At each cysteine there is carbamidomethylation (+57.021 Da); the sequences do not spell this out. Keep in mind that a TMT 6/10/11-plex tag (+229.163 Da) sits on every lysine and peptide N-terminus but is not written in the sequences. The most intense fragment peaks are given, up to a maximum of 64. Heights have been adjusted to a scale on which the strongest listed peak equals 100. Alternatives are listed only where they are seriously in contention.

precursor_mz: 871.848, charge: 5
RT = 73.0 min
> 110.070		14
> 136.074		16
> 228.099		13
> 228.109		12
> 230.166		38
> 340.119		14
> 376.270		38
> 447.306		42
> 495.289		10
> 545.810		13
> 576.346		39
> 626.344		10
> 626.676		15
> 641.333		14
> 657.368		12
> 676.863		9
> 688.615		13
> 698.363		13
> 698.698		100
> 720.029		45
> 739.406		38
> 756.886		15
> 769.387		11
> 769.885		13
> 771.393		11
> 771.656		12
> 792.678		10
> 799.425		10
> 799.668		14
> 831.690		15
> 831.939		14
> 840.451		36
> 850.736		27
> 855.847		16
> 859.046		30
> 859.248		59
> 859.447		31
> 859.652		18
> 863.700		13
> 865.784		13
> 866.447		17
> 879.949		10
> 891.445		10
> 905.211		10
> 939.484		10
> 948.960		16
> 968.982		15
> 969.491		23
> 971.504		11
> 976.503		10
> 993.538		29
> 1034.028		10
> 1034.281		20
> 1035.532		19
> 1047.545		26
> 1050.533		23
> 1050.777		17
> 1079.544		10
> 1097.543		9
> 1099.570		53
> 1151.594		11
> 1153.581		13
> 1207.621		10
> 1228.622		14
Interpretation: CKLEEM[Oxidation]GFKDTDPDSKPFSLQETYEAK
Posterior probability: 90%
Competing matches: none in contention
PTMs: oxidation on M6
Chemical formula: C179[13C]20H313N38[15N]5O60S2
Monoisotopic mass: 4354.2727 Da
Intensity explained: 48%
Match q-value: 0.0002
Observed mass: 4354.204 Da
Residues whose order the peaks leave open: C1-E4, E5-D10, T11-D12, P13-D14, S15-K16, P17-L20
Fragment matches: 376.270 (y1 +K); 447.306 (y2 +A); 576.346 (y3 +E); 739.406 (y4 +Y); 840.451 (y5 +T); 969.491 (y6 +E); 1097.543 (y7 +Q); 771.393 (y11(2+)); 993.538 (y13(2+) +SK); 1099.570 (y15(2+) +PD); 1207.621 (y17(2+) +TD); 495.289 (b4(2+)); 971.504 (b10(2+)); 1079.544 (b12(2+) +TD); 720.029 (b12(3+)); 859.046 (prec-CH4SO(5+)); 657.368 (PDSK internal); 136.074 (Imm-Y); 230.166 (cleaved tag); 859.248 (prec-CH4SO(5+) iso1); 859.447 (prec-CH4SO(5+) iso2); 859.652 (prec-CH4SO(5+) iso3)

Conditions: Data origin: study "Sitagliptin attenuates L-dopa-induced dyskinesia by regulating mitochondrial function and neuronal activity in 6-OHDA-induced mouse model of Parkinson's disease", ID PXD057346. The sample analysed here came from Mus musculus. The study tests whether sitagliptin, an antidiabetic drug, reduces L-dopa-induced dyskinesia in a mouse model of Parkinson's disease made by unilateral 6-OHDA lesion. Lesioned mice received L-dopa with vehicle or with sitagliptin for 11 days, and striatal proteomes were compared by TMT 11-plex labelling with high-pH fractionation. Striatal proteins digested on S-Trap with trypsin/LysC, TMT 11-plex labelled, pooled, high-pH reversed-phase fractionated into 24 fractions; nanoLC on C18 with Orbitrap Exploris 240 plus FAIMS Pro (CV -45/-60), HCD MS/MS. The digestion used trypsin. Spectra were acquired by HCD fragmentation; the instrument was Orbitrap Exploris 240.